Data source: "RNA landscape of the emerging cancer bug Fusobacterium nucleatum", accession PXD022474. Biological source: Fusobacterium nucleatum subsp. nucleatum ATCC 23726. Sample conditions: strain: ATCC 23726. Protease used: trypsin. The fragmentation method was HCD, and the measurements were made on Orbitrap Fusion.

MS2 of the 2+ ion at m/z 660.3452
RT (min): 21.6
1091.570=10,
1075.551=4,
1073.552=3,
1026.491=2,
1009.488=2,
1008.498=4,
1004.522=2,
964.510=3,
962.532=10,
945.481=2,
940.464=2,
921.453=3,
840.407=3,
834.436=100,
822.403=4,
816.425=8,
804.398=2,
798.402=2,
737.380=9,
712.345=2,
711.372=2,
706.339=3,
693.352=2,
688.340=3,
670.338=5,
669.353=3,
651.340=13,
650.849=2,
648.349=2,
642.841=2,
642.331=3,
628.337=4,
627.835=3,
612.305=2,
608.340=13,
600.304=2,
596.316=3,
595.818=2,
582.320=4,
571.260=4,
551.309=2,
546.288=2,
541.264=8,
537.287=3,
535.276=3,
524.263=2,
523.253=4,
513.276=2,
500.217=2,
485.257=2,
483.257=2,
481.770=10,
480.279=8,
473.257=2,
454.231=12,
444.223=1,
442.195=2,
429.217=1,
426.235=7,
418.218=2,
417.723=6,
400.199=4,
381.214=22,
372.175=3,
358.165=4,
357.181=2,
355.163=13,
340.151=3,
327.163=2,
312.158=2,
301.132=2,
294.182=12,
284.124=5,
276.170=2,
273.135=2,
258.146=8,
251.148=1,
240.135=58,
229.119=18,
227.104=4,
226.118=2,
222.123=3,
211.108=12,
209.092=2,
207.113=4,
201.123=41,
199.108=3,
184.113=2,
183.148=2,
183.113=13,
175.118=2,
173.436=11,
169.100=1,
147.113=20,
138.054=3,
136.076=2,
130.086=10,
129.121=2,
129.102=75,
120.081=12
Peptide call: EVEKPEGAVSFK - 99%
Theoretical neutral mass: 1318.6769 Da | Precursor mass error: -0.8 ppm | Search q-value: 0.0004 | Protein match: CinA-like protein (FN1929, Q8RHR9)
Assigned peaks: 147.113 = y1; 294.182 = y2; 381.214 = y3; 480.279 = y4; 551.309 = y5; 608.340 = y6; 737.380 = y7; 834.436 = y8; 417.723 = y8 2+; 962.532 = y9; 481.770 = y9 2+; 1091.570 = y10; 546.288 = y10 2+; 595.818 = y11 2+; 229.119 = b2; 358.165 = b3; 712.345 = b6; 840.407 = b8; 1026.491 = b10; 129.102 = y1-H2O; 130.086 = y1-NH3; 276.170 = y2-H2O; 816.425 = y8-H2O; 473.257 = y9-NH3 2+; 1073.552 = y10-H2O; 537.287 = y10-H2O 2+; 211.108 = b2-H2O; 340.151 = b3-H2O; 822.403 = b8-H2O; 921.453 = b9-H2O; 1008.498 = b10-H2O; 1009.488 = b10-NH3; 201.123 = a2; 651.340 = precursor-H2O 2+; 199.108 = PE-CO internal; 209.092 = PE-H2O internal; 227.104 = PE internal; 240.135 = EK-H2O internal; 258.146 = EK internal; 284.124 = PEG internal; 355.163 = PEGA internal; 454.231 = PEGAV internal; 541.264 = PEGAVS internal; 120.081 = imm(F); 596.316 = y11 2+ isotope